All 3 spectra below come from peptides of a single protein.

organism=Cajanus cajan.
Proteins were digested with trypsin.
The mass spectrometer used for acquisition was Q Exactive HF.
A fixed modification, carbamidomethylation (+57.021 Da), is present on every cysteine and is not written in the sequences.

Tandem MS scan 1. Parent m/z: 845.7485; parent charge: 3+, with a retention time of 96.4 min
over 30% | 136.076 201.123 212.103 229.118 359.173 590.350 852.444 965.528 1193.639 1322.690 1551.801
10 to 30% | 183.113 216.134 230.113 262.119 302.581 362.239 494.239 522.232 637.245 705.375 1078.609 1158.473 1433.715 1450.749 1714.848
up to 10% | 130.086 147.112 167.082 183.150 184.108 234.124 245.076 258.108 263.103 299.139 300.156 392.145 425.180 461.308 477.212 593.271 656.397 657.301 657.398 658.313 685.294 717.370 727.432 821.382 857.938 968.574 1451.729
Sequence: LDAPNFYYTQEDILFDEVSKK
Reliability: secure, 99%
Close rivals: n/a
Fragment annotation:
229.12 b2
852.44 y7
965.53 y8
212.10 int PN
359.17 int PNF
136.08 imm. Y
201.12 a2
590.35 y5
1551.80 y13
1193.64 y10
1322.69 y11
705.38 y6
362.24 y3
216.13 int SK
522.23 int PNFY
1078.61 y9
1433.72 y12-NH3
1450.75 y12
1714.85 y14
262.12 int NF
230.11 int TQ
658.31 b6
685.29 int PNFYY
258.11 int QE
300.16 b3
245.08 int ED
147.11 y1
857.94 y14++
461.31 y4
392.15 int FDE
821.38 b7
425.18 int NFY
263.10 int FD
184.11 int PN-CO
234.12 int NF-CO
130.09 y1-NH3

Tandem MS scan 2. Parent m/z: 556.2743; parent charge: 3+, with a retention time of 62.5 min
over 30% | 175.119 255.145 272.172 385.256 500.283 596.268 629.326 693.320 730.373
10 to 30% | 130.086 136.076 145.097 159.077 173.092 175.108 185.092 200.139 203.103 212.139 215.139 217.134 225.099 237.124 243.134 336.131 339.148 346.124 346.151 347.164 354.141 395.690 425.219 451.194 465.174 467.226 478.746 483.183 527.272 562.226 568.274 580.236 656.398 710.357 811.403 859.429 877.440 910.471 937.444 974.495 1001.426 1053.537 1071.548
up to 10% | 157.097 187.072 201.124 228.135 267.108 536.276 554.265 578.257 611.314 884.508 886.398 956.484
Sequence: IESHEPPFTEDLPR
Reliability: secure, 99%
Close rivals: n/a
Fragment annotation:
730.37 y6
385.26 y3
500.28 y4
629.33 y5
693.32 b6
272.17 y2
596.27 b5
175.12 y1
255.15 y2-NH3
451.19 int SHEP
225.10 int SH
354.14 int ESH
877.44 y7
215.14 a2
1071.55 y9
347.16 b6++
937.44 b8
1053.54 y9-H2O
974.50 y8
483.18 int ESHE
336.13 int ESH-H2O
859.43 y7-H2O
568.27 a5
346.12 int TED
467.23 b4
527.27 y9-H2O++
243.13 b2
478.75 y8-H2O++
395.69 b7++
956.48 y8-H2O
611.31 y5-H2O
536.28 y9++
578.26 b5-H2O
267.11 int HE

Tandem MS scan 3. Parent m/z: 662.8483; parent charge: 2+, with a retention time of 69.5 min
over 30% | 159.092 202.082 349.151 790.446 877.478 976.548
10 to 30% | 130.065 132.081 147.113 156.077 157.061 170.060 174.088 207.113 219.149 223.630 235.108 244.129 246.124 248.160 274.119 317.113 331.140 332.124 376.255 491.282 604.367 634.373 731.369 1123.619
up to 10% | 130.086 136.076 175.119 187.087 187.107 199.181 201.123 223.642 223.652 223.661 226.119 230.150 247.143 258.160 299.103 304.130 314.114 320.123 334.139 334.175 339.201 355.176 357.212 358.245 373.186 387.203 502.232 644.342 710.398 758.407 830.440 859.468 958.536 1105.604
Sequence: NSFVSWIDKTK
Reliability: secure, 99%
Close rivals: n/a
Fragment annotation:
877.48 y7
349.15 b3
976.55 y8
159.09 imm. W
790.45 y6
202.08 b2
331.14 b3-H2O
274.12 int SW
376.26 y3
491.28 y4
174.09 a2
604.37 y5
248.16 y2
1123.62 y9
244.13 int DK
207.11 int SF-CO
235.11 int SF
219.15 int FV-CO
332.12 b3-NH3
246.12 int SW-CO
147.11 y1
355.18 int VSW-H2O
357.21 int IDK
230.15 y2-H2O
130.09 y1-NH3
859.47 y7-H2O
1105.60 y9-H2O
958.54 y8-H2O
387.20 int SWI
502.23 int SWID
187.11 int VS
358.25 y3-H2O
334.18 int SFV
247.14 int FV
373.19 int VSW

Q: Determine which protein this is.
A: Uncharacterized protein C757.02c family (KK1_009708, A0A151TU12).

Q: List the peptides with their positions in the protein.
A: IESHEPPFTEDLPR (133-146), LDAPNFYYTQEDILFDEVSKK (147-167), NSFVSWIDKTK (322-332).

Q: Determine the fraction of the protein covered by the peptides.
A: Covered: 46 of 338 residues = 14%.